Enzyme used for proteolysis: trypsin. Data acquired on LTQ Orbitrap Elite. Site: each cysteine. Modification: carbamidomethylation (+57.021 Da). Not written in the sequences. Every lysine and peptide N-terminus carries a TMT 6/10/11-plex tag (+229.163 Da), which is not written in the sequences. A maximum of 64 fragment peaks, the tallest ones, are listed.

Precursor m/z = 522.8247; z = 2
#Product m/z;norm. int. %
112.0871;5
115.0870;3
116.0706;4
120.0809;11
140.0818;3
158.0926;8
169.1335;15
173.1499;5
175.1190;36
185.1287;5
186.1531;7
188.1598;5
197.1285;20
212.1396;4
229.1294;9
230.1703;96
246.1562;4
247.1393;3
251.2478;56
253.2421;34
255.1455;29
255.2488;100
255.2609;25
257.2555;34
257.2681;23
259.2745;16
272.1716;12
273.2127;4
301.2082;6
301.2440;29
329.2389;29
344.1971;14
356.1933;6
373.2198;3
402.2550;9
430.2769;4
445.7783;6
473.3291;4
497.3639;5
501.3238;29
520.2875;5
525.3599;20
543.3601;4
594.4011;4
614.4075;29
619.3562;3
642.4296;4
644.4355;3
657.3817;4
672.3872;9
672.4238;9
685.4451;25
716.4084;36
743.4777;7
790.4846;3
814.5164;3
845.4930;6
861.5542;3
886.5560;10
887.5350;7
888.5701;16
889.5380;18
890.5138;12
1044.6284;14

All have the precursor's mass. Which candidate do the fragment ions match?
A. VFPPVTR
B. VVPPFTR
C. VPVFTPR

C, sequence VPVFTPR. Matched b and y ions by option: 3 for A, 5 for B and 9 for C.

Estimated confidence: very high
Peak identities: 112.0871 Imm-R-NH3, 120.0809 Imm-F, 158.0926 y1-NH3, 175.1190 y1, 230.1703 intact tag, 255.1455 y2-NH3, 272.1716 y2, 301.2440 a1, 329.2389 b1, 344.1971 int(PVF), 356.1933 y3-NH3, 373.2198 y3, 497.3639 a3, 520.2875 y4, 525.3599 b3, 619.3562 y5, 644.4355 a4, 672.4238 b4, 716.4084 y6
Further peaks fit a co-eluting peptide: ATVLALAR [z=2] - 246.1562 y2, 402.2550 b2, 430.2769 y4, 501.3238 b3, 543.3601 y5, 614.4075 b4, 642.4296 y6, 685.4451 b5, 743.4777 y7